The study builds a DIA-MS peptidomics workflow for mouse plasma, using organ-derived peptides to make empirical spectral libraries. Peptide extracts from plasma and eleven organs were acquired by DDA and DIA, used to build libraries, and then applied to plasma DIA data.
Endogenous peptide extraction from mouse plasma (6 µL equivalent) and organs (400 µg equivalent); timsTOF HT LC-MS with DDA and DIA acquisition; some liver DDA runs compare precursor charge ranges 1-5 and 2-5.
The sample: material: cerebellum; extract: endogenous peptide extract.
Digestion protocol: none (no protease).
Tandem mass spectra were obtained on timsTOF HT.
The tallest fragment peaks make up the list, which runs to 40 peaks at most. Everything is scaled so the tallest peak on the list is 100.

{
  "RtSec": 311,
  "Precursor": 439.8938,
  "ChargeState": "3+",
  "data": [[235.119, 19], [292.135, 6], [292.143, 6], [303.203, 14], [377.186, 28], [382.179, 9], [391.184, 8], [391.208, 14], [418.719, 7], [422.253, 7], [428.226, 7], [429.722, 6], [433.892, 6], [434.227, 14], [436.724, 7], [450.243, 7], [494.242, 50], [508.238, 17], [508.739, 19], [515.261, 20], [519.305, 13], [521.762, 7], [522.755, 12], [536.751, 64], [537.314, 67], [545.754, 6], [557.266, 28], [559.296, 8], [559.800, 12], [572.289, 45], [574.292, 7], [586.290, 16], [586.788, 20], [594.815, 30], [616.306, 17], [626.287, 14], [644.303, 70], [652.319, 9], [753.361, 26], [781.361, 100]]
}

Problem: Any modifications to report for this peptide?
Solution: Yes: acetylation on the N-terminus.

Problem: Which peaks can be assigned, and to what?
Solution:
235.12,int HP
292.14,int PHG
303.20,y3
382.18,b7-H2O++
391.18,b7++
391.21,int PHGV
422.25,y4-H2O
428.23,b4
433.89,p-H2O+++
436.72,y8-H2O++
508.24,b9++
508.74,b9++ iso1
515.26,y9-NH3++
536.75,b10++
537.31,y5
557.27,b5
559.30,y10++
586.29,b11++
586.79,b11++ iso1
594.82,y11++
616.31,a6
626.29,b6-H2O
644.30,b6
753.36,a7
781.36,b7

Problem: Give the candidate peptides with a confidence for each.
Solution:
#1 (+42.01)-SAARESHPHGVK (0.99)